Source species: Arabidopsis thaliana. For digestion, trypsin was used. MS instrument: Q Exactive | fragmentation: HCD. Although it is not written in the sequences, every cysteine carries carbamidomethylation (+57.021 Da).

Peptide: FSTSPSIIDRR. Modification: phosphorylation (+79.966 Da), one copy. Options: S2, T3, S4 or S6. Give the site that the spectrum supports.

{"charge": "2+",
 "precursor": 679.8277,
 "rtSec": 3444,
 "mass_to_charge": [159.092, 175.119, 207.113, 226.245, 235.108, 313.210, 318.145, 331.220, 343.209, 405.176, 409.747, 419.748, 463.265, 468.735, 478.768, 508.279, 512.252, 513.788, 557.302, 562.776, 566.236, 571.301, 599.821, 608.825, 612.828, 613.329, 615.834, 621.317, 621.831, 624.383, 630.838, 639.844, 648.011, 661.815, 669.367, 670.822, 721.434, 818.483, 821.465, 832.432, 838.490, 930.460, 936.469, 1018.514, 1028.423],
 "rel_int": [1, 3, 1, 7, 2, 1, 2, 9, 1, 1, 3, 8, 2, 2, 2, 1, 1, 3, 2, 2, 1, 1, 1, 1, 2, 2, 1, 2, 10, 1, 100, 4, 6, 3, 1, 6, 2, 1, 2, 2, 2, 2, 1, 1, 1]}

y7^2+ at 468.735 and y7 at 936.469 can be matched with the modification on S6, but not with it on S4. Putting the modification on S6 matches y7^2+ at 468.735, y8^2+ at 512.252 and y7 at 936.469; putting it on T3 does not. The fragment evidence, b2 at 235.108, y7^2+ at 468.735 and y9^2+ at 562.776, agrees with S6 but not with S2. Answer: S6 (FSTSPS[Phospho]IIDRR).

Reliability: 0.99
Fragment matches: 630.838 precursor-98^2+ | 331.220 y2 | 419.748 y7-98^2+ | 670.822 precursor-18^2+ | 175.119 y1 | 513.788 y9-98^2+ | 838.490 y7-98 | 468.735 y7^2+ | 562.776 y9^2+ | 463.265 y8-98^2+ | 557.302 y10-98^2+ | 235.108 b2 | 930.460 b9-98 | 318.145 b3-18 | 405.176 b4-18 | 512.252 y8^2+ | 207.113 a2 | 936.469 y7 | 1028.423 b9 | 313.210 y2-18